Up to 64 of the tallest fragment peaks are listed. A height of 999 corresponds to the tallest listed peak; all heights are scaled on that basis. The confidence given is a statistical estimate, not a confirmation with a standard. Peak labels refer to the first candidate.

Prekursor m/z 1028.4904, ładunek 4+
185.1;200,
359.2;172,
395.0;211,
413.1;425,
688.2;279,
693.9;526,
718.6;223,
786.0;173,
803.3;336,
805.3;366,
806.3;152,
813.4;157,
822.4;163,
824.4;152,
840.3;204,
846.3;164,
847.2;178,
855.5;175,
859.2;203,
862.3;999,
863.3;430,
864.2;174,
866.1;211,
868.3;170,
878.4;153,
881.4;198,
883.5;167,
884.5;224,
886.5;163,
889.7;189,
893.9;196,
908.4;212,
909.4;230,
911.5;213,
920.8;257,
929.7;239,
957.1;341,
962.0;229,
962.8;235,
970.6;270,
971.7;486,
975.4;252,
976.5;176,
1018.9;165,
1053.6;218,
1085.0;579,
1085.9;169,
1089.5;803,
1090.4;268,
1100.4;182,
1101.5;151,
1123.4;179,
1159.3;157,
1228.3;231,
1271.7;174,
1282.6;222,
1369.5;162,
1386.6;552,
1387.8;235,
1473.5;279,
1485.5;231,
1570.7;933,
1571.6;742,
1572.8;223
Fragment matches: no assignments
Assignment: unknown

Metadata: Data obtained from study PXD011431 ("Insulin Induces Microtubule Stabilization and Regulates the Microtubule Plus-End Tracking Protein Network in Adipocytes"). Species in the dataset: Rattus norvegicus and Mus musculus. Fragment m/z values are accurate only to about 0.5.